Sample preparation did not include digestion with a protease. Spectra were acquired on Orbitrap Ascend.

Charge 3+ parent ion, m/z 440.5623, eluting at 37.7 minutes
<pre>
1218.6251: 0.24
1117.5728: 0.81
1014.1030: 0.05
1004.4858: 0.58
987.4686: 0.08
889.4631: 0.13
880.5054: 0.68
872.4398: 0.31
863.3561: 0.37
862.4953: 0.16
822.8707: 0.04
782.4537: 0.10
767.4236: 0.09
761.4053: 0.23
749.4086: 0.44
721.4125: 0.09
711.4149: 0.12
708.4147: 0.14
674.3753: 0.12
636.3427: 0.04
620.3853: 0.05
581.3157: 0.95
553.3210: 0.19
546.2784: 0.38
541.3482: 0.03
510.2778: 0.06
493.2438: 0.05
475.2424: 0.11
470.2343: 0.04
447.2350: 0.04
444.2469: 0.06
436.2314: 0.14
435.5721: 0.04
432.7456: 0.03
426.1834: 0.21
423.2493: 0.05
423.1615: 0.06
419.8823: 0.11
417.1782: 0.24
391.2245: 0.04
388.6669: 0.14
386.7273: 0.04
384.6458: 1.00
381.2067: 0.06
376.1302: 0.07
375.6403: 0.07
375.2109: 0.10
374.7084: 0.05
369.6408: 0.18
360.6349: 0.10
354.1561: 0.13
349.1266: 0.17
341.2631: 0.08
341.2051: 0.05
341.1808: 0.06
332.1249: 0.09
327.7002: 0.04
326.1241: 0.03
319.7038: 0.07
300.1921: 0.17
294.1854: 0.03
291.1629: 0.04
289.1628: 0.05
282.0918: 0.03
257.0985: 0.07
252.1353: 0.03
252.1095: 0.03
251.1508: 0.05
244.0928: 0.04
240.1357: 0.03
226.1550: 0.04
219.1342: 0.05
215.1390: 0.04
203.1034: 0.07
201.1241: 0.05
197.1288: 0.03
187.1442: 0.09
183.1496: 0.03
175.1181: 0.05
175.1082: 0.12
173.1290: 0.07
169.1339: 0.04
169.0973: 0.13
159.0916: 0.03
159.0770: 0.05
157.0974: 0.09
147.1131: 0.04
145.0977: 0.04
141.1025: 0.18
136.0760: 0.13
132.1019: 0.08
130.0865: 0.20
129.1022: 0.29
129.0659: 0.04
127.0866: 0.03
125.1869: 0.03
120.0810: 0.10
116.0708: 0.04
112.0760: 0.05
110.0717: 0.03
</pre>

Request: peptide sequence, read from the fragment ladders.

For the precursor at m/z 440.5623 in charge state 3+, the neutral mass is 1318.665 Da.

The y ladder begins at 19.018 (water plus a proton) and is read from the C-terminus:
y1 175.1181: +156.1003 = R
y2 289.1628: +114.0447 = N
y3 475.2424: +186.0796 = W
y4 546.2784: +71.0360 = A
y5 674.3753: +128.0969 = K
y6 761.4053: +87.0300 = S
y7 889.4631: +128.0578 = Q
y8 1004.4858: +115.0227 = D
y9 1117.5728: +113.0870 = L/I
y10 1218.6251: +101.0523 = T
Last y ion to whole peptide (MH+): 101.05 = T

Sequence matched: TTLDQSKAWNR (theoretical mass 1318.663 Da). These steps cannot tell L from I.

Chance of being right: 99%
Labelled peaks:
175.1181 → y1+
289.1628 → y2+
475.2424 → y3+
546.2784 → y4+
674.3753 → y5+
761.4053 → y6+
381.2067 → y6++
889.4631 → y7+
1004.4858 → y8+
1117.5728 → y9+
1218.6251 → y10+
203.1034 → b2+
872.4398 → y7-NH3+
436.2314 → y7-H2O++
987.4686 → y8-NH3+
175.1082 → a2+
159.0916 → immonium W